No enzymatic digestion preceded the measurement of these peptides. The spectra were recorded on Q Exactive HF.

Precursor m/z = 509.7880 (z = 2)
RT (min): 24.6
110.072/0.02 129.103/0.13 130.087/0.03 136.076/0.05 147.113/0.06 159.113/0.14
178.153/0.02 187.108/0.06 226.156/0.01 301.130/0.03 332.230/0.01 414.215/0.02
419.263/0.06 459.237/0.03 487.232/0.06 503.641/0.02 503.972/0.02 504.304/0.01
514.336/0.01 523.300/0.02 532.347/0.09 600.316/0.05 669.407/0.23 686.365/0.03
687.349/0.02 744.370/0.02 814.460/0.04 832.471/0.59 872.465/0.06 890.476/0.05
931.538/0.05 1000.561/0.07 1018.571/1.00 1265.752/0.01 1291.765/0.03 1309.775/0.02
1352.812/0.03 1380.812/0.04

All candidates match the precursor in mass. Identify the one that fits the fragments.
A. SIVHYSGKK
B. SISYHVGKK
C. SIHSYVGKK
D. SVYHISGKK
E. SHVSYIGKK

Choice D (SVYHISGKK). Tally of matched b and y ions: 8 for A, 6 for B, 6 for C, 13 for D and 6 for E.

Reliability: firm
Interpreted peaks:
1018.571	precursor
832.471	y7
669.407	y6
159.113	a2
129.103	y1-H2O
532.347	y5
487.232	b4
147.113	y1
872.465	b8
419.263	y4
187.108	b2
600.316	b5
136.076	immonium Y
931.538	y8
814.460	y7-H2O
301.130	internal YH
130.087	y1-NH3
459.237	a4
687.349	b6
414.215	internal YHI
110.072	immonium H
744.370	b7
514.336	y5-H2O
332.230	y3